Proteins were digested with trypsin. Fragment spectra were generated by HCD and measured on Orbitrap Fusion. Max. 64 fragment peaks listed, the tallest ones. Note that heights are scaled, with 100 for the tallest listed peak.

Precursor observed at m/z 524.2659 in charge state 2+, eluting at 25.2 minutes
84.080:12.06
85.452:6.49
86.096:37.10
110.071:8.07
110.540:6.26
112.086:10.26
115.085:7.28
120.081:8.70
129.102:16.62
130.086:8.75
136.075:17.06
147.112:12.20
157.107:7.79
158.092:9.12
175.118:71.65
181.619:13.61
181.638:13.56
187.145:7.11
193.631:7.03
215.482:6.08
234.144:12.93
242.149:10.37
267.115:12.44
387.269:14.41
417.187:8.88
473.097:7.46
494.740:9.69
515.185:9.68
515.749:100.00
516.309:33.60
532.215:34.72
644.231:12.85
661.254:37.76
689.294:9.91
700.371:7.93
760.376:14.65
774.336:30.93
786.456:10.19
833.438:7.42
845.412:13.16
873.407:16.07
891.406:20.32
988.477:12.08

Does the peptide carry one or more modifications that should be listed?
None to report.

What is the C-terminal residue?
It is arginine (R).

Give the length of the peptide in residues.
It has 8 residues.

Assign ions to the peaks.
parent-NH3²⁺	515.749
y1	175.118
b5	661.254
imm. L/I	86.096
b4	532.215
y4	516.309
b6	774.336
y7	891.406
b7	873.407
y6	760.376
y3	387.269
a7	845.412
b5-NH3	644.231
imm. R-NH3	112.086
b4-NH3	515.185
y1-NH3	158.092
b3	417.187
y1-H2O	157.107

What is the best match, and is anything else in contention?
RMEDEIVR [near certain, 99%]

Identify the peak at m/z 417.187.
The ion at m/z 417.187 is b3, corresponding to the first 3 residues (RME), charge 1+.

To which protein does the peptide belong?
Sorting nexin 1 (SNX1, Q9FG38), residues 351 to 358 (shared; other genes: 1).

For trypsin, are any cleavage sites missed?
Missed cleavage count: 1; located after R1.